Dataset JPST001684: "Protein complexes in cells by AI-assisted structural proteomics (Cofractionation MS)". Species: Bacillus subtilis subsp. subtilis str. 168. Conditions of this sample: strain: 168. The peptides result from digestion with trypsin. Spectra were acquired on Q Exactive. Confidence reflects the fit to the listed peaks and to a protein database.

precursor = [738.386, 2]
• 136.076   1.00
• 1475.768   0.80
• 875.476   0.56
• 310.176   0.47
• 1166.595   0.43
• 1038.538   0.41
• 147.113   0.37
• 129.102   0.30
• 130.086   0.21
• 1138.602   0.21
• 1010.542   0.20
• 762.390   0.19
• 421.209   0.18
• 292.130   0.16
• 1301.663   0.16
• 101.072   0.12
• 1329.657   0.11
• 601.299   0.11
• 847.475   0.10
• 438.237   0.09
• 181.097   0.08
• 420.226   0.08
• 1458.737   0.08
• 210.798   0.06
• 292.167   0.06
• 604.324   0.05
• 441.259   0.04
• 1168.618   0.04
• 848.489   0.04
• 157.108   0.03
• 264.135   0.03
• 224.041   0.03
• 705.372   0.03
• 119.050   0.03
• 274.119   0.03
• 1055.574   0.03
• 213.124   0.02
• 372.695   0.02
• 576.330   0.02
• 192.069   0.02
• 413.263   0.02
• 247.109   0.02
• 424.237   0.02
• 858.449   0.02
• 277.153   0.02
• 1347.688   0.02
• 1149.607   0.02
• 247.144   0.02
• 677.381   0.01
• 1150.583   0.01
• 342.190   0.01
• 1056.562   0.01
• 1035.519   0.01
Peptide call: RGQVYTGLYQYK 0.99
Elemental formula: C68H102N18O19; Intensity explained: 92%; Bond coverage: 9 of 11; Protein's organism: Bacillus subtilis; Order not fixed by the main ion series: R1-Q3
Marked peaks:
immonium Y 136.076
p 1475.768
b8 875.476
y2 310.176
b10 1166.595
b9 1038.538
y1 147.113
y1-18 129.102
y1-17 130.086
a10 1138.602
a9 1010.542
b7 762.390
y3-17 421.209
YQ internal 292.130
y11-18 1301.663
immonium Q 101.072
b11 1329.657
y4 601.299
a8 847.475
y3 438.237
y3-18 420.226
y2-18 292.167
b5 604.324
b4 441.259
YQ-28 internal 264.135
b6 705.372
b7-18^2 372.695
a5 576.330
a4 413.263
b4-17 424.237
b8-17 858.449
LY internal 277.153
b3 342.190
y8 1035.519